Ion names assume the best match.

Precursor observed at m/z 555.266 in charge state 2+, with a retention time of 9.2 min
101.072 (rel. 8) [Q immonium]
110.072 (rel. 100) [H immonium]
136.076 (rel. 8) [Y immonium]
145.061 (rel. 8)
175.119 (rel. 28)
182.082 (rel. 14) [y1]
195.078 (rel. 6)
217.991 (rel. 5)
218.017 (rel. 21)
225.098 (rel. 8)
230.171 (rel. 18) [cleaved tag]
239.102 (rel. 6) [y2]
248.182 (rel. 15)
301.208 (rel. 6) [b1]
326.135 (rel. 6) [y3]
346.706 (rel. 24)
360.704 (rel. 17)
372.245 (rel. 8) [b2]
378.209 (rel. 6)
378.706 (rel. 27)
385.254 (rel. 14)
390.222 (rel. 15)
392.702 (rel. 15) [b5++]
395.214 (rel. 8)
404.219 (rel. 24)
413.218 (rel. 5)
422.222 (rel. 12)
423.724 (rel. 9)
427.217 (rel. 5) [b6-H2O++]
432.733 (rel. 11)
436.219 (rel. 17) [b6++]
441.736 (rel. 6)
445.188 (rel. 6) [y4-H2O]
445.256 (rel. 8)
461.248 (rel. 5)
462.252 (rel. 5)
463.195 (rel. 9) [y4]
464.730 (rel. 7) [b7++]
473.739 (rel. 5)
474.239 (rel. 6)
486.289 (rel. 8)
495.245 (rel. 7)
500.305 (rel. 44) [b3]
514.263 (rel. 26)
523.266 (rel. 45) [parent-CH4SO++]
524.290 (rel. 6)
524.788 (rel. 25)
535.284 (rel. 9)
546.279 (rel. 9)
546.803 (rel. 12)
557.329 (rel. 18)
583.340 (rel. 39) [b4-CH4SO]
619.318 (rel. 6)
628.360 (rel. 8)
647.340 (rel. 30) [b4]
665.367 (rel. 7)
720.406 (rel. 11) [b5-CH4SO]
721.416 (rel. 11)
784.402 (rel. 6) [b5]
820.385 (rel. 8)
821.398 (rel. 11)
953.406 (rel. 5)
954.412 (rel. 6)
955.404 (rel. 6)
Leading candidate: [TMT6plex]-AAQM[Oxidation]HSGY 99%
PTMs: a TMT 6/10/11-plex tag on the N-terminus and oxidation on M4; Chemical formula: C44[13C]4H73N12[15N]O15S; Matched intensity: 46%; Bonds covered: 7 of 7; Organism: Rattus norvegicus; Precursor neutral mass: 1108.517 Da; Order not fixed by the main ion series: none

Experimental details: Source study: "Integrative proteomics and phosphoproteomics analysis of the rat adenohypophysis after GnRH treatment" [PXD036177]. The sample was sourced from Rattus norvegicus. The sample: material: adenohypophysis; multiplexed conditions: negative control and GnRH (gonadorelin) treated. Peptides were generated by digestion with trypsin. Measured on Q Exactive HF (HCD).